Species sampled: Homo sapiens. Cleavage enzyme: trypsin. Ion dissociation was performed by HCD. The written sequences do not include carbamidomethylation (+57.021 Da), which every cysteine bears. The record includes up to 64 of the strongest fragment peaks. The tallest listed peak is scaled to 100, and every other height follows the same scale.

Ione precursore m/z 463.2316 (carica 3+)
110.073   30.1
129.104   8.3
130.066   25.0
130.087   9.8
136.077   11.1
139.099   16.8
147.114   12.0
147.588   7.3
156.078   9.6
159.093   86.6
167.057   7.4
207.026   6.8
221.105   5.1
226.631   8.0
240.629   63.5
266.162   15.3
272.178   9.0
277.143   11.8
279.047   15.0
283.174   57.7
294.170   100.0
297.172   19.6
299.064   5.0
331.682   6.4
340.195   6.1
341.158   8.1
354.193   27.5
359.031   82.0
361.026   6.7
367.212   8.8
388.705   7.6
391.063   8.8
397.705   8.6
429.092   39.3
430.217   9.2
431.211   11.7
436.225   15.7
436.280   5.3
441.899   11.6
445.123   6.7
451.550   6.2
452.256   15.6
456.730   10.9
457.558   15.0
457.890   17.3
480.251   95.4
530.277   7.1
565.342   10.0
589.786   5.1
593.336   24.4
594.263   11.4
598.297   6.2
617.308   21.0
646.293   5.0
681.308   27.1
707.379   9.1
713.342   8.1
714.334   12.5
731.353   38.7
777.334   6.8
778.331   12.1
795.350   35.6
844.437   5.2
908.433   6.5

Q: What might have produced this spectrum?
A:
- RHWLNSYM(+15.99)HK - 99%

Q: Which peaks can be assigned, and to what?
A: 110.073: imm H | 129.104: y1-H2O | 130.087: y1-NH3 | 136.077: imm Y | 147.114: y1 | 147.588: b2²⁺ | 159.093: imm W | 240.629: b3²⁺ | 266.162: y2-H2O | 277.143: b2-NH3 | 294.170: b2 | 297.172: b4²⁺ | 341.158: y5²⁺ | 354.193: b5²⁺ | 367.212: y3-CH4SO | 388.705: b6-H2O²⁺ | 397.705: b6²⁺ | 431.211: y3 | 441.899: parent-CH4SO³⁺ | 452.256: a3 | 457.558: parent-NH3³⁺ | 457.890: parent-NH3³⁺ iso1 | 480.251: b3 | 530.277: y4-CH4SO | 565.342: a4 | 593.336: b4 | 617.308: y5-CH4SO | 681.308: y5 | 707.379: b5 | 731.353: y6-CH4SO | 777.334: y6-H2O | 778.331: y6-NH3 | 795.350: y6 | 844.437: y7-CH4SO | 908.433: y7

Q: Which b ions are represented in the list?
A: b2, b3, b4, b5 and b6.